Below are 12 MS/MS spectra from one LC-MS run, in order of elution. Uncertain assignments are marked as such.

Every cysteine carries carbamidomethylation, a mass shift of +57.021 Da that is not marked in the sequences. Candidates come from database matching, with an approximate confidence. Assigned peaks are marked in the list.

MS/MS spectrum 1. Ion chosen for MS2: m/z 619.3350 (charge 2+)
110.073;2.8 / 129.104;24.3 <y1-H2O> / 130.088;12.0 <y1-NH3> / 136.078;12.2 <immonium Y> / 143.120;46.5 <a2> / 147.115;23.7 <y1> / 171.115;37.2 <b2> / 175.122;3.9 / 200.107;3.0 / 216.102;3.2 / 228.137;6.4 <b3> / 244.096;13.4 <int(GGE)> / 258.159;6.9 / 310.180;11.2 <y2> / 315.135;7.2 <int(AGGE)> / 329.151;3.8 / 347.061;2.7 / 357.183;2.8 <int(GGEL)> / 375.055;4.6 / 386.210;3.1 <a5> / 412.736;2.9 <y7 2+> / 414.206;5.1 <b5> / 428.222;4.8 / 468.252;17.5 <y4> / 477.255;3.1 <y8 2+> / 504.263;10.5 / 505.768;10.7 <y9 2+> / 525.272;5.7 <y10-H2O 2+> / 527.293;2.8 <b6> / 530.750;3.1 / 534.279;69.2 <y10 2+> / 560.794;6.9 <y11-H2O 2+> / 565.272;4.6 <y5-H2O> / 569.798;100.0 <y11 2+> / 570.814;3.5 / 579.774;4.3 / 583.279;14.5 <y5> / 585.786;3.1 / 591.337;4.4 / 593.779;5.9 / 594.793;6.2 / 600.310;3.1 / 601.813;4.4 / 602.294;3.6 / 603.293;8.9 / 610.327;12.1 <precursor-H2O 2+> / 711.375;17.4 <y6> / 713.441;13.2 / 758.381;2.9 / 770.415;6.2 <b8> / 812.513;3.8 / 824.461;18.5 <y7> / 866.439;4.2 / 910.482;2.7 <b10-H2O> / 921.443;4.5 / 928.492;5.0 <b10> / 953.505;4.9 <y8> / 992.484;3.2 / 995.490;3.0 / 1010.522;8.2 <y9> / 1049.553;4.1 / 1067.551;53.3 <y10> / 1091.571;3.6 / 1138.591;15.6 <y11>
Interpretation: VAGGELKDGTYK, probability 0.99
Theoretical neutral mass: 1236.6350 Da; Protein: Extracellular electron transfer flavoprotein PplA (pplA, A0AAW9K6Z1); Neutral mass: 1236.655 Da; Specificity: one end was not made by the enzyme; Residues the ladder does not order: G9-T10

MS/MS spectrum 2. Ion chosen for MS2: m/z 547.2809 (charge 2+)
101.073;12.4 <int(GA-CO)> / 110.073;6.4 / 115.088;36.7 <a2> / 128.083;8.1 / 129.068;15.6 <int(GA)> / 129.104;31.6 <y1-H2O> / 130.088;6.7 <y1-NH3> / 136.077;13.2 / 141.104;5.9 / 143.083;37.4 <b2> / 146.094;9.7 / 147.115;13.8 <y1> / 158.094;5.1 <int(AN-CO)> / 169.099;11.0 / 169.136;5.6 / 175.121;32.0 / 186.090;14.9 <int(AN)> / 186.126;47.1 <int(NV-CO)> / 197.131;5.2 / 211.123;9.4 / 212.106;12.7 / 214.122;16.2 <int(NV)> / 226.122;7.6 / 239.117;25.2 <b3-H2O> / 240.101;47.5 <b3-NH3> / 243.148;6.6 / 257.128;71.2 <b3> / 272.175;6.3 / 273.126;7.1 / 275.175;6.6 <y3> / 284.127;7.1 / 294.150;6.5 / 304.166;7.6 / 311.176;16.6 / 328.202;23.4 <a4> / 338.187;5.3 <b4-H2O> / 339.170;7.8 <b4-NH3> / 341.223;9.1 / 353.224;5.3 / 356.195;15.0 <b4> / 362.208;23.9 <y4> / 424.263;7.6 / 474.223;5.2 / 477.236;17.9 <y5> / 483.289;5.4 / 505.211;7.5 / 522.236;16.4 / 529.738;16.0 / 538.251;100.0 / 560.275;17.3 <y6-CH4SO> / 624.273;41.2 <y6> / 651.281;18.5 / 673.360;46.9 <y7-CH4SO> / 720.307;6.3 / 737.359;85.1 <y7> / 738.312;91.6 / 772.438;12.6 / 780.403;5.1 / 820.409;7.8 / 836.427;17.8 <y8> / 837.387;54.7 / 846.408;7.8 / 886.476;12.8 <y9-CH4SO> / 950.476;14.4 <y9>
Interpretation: AANVLM(+15.99)DSGAK as its M+1 isotope, probability 0.99
Theoretical neutral mass: 1091.5281 Da; Protein: Putative ribose-phosphate pyrophosphokinase (prs, A0AAW9K5U8); Neutral mass: 1092.547 Da (M+1 peak); Residues the ladder does not order: G9-A10

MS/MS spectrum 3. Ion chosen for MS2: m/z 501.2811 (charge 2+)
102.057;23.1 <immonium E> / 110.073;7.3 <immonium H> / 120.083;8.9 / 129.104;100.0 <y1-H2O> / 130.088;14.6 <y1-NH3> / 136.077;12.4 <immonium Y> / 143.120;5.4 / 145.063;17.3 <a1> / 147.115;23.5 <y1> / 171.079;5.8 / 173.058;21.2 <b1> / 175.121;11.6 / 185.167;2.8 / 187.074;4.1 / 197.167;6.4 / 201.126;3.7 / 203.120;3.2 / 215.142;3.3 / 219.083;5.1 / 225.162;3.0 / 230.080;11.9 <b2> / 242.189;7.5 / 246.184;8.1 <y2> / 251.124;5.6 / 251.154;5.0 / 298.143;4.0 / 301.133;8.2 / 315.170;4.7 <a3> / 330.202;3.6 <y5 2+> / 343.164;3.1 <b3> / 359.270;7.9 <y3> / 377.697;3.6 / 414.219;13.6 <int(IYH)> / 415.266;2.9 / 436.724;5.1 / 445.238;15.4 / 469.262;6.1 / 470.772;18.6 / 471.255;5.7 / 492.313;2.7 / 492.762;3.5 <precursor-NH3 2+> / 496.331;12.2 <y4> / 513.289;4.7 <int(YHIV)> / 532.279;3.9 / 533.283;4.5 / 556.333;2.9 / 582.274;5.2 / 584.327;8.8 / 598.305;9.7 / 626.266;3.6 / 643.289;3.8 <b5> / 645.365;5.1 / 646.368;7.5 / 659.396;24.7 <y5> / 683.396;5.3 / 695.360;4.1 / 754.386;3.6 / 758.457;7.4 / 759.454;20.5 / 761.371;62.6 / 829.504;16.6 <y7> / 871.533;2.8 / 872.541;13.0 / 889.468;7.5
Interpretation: (+43.01)-EGIYHIVK, probability 0.90
Theoretical neutral mass: 1000.5342 Da; Neutral mass: 1000.548 Da; Residues the ladder does not order: none

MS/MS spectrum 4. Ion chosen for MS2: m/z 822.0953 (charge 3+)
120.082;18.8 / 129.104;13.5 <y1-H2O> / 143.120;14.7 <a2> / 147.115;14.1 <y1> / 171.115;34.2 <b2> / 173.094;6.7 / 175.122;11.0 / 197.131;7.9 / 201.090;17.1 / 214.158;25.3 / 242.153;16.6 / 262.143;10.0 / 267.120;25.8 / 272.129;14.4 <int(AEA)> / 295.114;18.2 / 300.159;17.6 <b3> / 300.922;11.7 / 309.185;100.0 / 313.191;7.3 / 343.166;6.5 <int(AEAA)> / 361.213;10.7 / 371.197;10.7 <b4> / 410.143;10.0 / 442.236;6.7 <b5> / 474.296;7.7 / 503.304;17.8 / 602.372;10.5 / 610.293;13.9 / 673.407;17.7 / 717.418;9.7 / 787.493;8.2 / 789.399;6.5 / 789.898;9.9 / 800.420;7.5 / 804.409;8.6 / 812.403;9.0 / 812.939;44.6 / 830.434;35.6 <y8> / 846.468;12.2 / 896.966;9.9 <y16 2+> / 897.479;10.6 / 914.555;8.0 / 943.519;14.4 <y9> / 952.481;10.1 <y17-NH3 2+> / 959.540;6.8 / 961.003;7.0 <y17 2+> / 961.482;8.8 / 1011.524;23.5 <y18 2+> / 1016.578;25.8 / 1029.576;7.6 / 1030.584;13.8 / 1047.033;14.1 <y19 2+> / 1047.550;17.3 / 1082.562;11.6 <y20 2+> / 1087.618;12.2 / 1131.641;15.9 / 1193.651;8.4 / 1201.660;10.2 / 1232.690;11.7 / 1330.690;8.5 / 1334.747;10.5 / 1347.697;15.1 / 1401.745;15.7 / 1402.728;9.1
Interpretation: VAEAATQENENIHLLPGDITAEK as its M+1 isotope, probability 0.90
Theoretical neutral mass: 2462.2289 Da; Protein: Iron-containing alcohol dehydrogenase family protein (RAK27_03420, A0AAW9JQE3); Neutral mass: 2463.264 Da (M+1 peak); Residues the ladder does not order: V1-A2, E8-L14, P16-E22

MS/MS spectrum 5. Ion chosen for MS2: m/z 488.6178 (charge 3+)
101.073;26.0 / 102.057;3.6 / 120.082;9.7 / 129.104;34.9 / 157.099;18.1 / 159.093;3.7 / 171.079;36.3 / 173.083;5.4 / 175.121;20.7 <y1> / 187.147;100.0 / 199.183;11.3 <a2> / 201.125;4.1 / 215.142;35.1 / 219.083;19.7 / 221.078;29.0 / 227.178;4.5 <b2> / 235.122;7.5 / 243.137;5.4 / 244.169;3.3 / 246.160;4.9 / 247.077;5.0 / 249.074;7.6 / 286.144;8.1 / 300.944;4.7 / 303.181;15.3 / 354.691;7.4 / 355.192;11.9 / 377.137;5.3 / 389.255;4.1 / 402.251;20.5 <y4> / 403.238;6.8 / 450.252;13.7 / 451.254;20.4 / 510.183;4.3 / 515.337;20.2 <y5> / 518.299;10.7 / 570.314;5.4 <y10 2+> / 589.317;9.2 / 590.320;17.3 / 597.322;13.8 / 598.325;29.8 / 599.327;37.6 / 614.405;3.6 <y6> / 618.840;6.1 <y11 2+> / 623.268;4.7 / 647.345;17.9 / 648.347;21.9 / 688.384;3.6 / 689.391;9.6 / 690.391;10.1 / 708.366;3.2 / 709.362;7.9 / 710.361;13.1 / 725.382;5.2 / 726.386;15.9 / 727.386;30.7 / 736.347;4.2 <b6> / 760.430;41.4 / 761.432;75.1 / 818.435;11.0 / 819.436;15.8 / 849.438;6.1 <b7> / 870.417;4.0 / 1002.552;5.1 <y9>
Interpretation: ILPHCDLVIGGIR as its M+1 isotope, probability 0.90
Theoretical neutral mass: 1461.8126 Da; Protein: Sugar kinase (RAK27_10190, A0AAW9JZV7); Neutral mass: 1462.832 Da (M+1 peak); Residues the ladder does not order: C5-D6, G10-I12

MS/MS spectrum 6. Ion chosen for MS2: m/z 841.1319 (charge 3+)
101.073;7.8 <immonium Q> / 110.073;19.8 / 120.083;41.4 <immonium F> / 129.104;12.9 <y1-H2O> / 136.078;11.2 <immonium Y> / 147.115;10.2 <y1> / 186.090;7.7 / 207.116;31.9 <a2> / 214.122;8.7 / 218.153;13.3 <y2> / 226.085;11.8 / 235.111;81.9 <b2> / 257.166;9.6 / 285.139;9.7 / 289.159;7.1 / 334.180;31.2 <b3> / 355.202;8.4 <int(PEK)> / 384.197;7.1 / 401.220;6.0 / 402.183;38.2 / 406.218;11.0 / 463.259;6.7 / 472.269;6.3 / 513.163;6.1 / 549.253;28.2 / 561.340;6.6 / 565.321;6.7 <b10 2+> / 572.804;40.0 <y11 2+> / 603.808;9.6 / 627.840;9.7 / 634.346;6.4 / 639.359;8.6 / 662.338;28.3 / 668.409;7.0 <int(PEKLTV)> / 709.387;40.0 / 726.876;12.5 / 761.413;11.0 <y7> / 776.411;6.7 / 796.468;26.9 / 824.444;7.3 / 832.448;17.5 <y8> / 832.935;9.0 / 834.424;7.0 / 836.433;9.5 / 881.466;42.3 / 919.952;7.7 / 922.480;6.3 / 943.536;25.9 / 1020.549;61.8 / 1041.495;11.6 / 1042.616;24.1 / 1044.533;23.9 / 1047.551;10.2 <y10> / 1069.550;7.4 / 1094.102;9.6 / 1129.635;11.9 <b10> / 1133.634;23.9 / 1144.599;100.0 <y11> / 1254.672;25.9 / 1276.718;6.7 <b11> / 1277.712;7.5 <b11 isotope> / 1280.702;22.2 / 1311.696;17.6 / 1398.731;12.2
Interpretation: AYVPEKLTVQFVPSQAAETLEAK as its M+2 isotope, probability 0.90
Theoretical neutral mass: 2518.3319 Da; Protein: Phosphate/phosphite/phosphonate ABC transporter substrate-binding protein (RAK27_07230, A0AAW9JT57); Neutral mass: 2520.374 Da (M+2 peak); Residues the ladder does not order: A1-Y2, P4-Q10, S14-Q15, A17-E21

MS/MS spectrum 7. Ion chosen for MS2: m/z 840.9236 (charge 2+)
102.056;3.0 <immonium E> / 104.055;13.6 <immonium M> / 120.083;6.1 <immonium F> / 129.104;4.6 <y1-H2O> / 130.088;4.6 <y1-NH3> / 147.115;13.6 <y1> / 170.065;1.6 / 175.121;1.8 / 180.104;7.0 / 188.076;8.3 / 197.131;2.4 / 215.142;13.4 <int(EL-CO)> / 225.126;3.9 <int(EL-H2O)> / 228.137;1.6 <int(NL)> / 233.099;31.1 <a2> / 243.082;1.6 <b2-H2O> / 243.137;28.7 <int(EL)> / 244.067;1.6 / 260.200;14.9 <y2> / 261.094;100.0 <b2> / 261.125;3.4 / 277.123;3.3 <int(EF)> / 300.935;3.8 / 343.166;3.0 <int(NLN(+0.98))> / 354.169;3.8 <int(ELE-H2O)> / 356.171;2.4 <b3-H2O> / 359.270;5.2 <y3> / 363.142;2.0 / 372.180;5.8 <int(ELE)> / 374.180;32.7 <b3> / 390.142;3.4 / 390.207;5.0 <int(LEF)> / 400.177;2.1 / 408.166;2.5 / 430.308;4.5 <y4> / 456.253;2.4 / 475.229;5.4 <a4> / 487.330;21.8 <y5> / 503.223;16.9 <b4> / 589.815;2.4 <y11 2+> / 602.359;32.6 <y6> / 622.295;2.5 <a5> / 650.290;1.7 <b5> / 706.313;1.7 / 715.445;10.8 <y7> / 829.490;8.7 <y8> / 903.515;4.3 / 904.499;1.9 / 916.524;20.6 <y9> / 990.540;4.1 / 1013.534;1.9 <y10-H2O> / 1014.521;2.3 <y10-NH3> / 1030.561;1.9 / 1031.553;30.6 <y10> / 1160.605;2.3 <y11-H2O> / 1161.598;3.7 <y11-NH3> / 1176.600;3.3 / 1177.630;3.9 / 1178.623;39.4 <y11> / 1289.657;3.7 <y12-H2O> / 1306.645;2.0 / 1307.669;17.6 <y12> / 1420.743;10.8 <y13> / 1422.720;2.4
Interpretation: MELEFDSNLN(+0.98)GAVIK, probability 0.99
Theoretical neutral mass: 1679.8076 Da; Protein: Cell division protein FtsZ (ftsZ, A0AAW9K2R4); Neutral mass: 1679.833 Da; Residues the ladder does not order: M1-E2

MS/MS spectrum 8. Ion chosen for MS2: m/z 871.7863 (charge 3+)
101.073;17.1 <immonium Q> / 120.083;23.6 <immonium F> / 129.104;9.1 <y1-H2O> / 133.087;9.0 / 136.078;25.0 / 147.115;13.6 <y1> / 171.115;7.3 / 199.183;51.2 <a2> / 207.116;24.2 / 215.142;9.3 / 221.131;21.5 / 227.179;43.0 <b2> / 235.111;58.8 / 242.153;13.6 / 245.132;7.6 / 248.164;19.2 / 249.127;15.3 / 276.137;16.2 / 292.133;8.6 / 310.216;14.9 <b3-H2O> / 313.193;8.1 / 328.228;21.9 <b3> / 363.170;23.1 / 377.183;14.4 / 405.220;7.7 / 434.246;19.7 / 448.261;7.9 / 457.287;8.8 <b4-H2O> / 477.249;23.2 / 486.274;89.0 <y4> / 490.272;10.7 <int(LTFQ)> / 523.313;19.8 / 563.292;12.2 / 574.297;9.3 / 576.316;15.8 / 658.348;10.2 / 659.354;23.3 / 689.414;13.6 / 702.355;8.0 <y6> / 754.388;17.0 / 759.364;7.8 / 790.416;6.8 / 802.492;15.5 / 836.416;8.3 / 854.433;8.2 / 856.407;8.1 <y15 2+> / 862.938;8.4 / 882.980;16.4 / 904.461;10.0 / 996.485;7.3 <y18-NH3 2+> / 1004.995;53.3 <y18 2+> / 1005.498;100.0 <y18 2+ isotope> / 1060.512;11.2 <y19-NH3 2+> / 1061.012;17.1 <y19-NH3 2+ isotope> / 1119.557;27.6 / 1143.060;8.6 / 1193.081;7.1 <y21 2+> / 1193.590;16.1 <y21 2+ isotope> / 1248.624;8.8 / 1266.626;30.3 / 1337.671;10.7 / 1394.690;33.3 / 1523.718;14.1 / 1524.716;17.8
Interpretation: ILTFQPSLIACGHGDWLTDPNQK as its M+2 isotope, probability 0.90
Theoretical neutral mass: 2610.2901 Da; Protein: MBL fold metallo-hydrolase (RAK27_07620, A0AAW9K4A8); Neutral mass: 2612.337 Da (M+2 peak); Residues the ladder does not order: F4-Q5, P6-L8, I9-L17, T18-D19, P20-Q22

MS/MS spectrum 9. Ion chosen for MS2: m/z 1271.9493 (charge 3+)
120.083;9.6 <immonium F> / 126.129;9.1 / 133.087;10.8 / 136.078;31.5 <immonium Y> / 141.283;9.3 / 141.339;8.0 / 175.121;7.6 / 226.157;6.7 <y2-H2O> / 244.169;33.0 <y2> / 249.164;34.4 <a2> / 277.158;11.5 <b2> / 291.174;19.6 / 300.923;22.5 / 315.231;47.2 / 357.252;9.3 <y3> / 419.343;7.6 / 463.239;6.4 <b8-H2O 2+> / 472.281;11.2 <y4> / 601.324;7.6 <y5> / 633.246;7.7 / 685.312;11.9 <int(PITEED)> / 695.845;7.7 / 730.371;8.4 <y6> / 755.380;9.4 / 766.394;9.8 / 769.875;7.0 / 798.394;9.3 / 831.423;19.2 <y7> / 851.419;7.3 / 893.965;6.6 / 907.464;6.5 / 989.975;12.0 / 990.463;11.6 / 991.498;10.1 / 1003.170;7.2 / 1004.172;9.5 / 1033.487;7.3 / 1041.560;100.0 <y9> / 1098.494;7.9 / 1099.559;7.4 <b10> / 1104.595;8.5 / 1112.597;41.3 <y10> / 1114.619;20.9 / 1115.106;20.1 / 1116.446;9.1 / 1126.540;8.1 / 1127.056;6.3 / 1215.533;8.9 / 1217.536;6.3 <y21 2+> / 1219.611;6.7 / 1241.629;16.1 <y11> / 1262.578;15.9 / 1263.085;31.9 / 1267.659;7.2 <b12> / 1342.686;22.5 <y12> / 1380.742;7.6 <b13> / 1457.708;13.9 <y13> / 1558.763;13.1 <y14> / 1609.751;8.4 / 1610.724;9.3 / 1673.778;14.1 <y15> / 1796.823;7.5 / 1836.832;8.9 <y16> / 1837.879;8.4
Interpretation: LYPDIHFGVGPAIDN(+0.98)GFYYDTDTEAPITEEDLPK, probability 0.50; LYPDIHFGVGPAIDNGFYYDTDTEAPITEEDLPK as its M+1 isotope, probability 0.40
Either deamidation, or the instrument picked a heavier isotope.
Protein: Threonine--tRNA ligase (thrS, A0AAW9KAG6); Neutral mass: 3812.826 Da

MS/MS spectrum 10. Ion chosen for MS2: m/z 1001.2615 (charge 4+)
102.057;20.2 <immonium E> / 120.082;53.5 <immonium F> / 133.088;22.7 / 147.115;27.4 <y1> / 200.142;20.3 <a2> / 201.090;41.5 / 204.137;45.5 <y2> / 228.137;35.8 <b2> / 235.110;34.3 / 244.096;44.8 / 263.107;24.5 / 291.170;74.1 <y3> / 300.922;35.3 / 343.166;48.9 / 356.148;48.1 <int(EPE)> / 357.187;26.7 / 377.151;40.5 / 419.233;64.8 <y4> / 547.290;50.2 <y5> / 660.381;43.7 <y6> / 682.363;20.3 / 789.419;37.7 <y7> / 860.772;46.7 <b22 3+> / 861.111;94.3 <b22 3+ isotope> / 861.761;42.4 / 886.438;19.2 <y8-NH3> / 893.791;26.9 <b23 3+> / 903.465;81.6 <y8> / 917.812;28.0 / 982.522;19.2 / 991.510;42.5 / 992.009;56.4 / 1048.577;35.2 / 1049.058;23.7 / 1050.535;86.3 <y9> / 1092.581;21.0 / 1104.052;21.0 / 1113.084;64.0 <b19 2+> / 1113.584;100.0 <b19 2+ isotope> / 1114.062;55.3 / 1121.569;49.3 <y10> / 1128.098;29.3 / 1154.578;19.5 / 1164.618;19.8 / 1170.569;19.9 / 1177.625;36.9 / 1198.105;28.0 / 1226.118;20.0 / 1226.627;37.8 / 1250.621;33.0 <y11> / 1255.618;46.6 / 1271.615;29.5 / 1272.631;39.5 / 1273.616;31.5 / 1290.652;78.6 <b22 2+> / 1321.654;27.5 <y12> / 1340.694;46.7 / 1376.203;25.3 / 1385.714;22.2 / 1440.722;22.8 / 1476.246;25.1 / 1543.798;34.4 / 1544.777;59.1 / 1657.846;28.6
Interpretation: LNM(+15.99)DYLDALVLHRPDTLVEPEEVAEAFNELQQSGK as its M+2 isotope, probability 0.55; LN(+0.98)M(+15.99)DYLDALVLHRPDTLVEPEEVAEAFNELQQSGK as its M+1 isotope, probability 0.35; something unlisted, probability 0.10
Either deamidation, or the instrument picked a heavier isotope.
Protein: Aldo/keto reductase (RAK27_00515, A0AAW9JP74); Neutral mass: 4001.017 Da (M+2 peak)

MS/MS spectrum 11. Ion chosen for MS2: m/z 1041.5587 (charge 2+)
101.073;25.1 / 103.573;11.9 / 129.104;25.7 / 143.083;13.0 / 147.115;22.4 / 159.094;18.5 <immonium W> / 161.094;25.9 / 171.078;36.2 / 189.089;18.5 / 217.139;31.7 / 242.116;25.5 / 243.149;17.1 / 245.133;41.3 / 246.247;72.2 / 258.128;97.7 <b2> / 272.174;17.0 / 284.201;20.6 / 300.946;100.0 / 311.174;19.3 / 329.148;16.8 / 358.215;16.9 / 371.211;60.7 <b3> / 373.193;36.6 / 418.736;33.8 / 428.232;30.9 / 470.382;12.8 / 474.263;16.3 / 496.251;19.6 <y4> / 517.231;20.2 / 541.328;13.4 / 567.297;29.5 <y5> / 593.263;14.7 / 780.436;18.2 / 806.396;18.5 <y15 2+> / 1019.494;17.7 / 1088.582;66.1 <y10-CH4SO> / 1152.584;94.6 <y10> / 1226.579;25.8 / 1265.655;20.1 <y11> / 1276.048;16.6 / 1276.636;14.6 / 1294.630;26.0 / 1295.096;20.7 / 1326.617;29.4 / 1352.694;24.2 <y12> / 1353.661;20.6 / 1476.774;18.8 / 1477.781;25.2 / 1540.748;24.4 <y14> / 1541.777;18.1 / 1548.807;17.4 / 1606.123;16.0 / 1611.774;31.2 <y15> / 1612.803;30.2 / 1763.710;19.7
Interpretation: WAIVAGMSLPM(+15.99)VIEAYASR as its M+1 isotope, probability 0.90
Theoretical neutral mass: 2080.0486 Da; Protein: PTS system mannose-specific EIIAB component (RAK27_14615, A0AAW9JTM5); Neutral mass: 2081.103 Da (M+1 peak); Residues the ladder does not order: W1-A2, G6-M7, P10-E14, Y16-R19

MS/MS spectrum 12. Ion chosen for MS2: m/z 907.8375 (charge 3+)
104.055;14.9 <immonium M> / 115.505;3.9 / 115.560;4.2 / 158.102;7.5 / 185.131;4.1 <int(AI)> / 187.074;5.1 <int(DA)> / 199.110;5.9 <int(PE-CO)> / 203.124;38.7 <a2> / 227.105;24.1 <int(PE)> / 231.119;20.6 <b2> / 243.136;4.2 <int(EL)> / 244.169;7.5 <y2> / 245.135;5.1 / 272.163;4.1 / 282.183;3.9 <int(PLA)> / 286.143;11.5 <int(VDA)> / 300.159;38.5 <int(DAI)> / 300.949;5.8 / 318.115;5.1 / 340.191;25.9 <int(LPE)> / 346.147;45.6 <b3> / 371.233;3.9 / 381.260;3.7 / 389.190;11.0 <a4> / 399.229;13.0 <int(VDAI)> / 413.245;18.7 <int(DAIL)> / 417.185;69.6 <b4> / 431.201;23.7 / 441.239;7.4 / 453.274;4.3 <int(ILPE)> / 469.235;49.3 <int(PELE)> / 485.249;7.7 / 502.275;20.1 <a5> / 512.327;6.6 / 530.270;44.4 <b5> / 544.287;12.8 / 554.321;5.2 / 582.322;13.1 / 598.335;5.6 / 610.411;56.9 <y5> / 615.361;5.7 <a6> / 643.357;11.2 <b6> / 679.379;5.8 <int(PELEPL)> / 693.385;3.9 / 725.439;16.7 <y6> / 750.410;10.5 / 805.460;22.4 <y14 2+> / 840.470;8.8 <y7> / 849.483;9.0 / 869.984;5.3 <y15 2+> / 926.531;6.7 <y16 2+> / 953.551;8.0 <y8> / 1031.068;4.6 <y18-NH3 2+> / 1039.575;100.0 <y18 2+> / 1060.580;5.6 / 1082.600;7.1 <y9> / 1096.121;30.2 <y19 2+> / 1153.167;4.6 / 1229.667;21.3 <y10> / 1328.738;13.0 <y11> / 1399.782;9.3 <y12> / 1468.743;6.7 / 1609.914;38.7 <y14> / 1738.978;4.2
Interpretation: MVDAILPELEPLAVFEIDDPIRPK as its M+1 isotope, probability 0.99
Theoretical neutral mass: 2719.4506 Da; Protein: Cation-translocating P-type ATPase (RAK27_03330, A0AAW9JVL0); Neutral mass: 2720.491 Da (M+1 peak); Residues the ladder does not order: M1-V2, P7-E8, P11-L12, P20-R22, P23-K24

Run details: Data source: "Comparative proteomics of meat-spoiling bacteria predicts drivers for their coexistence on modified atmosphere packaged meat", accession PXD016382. Sample details: material: bacterial cells; medium: meat simulation medium; time: exponential growth phase. Protease for the digest: trypsin. Acquisition details: instrument Q Exactive HF-X, fragmentation HCD.